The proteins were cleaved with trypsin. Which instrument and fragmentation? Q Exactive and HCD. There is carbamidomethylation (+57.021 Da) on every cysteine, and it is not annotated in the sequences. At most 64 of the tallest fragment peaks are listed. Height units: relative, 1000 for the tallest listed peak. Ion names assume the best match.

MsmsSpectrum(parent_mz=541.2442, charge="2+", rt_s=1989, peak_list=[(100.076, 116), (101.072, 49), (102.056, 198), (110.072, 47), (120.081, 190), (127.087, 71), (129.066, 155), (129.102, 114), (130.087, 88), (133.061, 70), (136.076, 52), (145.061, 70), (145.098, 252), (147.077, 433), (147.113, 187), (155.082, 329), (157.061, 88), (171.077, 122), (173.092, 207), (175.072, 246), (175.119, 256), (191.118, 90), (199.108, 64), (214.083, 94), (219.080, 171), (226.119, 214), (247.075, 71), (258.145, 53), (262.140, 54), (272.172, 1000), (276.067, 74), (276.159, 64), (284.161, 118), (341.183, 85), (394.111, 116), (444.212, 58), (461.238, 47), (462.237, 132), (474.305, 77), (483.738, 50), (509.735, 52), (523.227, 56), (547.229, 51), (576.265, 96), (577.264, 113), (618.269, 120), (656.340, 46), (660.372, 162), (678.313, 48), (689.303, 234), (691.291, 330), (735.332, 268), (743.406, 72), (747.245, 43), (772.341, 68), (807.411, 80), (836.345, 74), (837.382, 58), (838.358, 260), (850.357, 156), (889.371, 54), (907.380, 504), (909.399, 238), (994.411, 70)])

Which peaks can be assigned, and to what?
147.113 y1 +K; 262.140 y2 +D; 461.238 y4 +QA; 576.265 y5 +D; 691.291 y6 +N[Deamidated]; 838.358 y7 +F; 909.399 y8 +A; 173.092 b2 +AT; 129.102 y1-H2O; 130.087 y1-NH3; 444.212 y4-NH3; 155.082 b2-H2O; 226.119 b3-H2O; 145.098 a2; 101.072 immonium Q; 120.081 immonium F

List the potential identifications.
1. ATAFN[Deamidated]DQADK 99%

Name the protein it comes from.
Replication protein A 70 kDa DNA-binding subunit (RPA1, Q5ZJJ2, Gallus gallus), residues 232 to 241.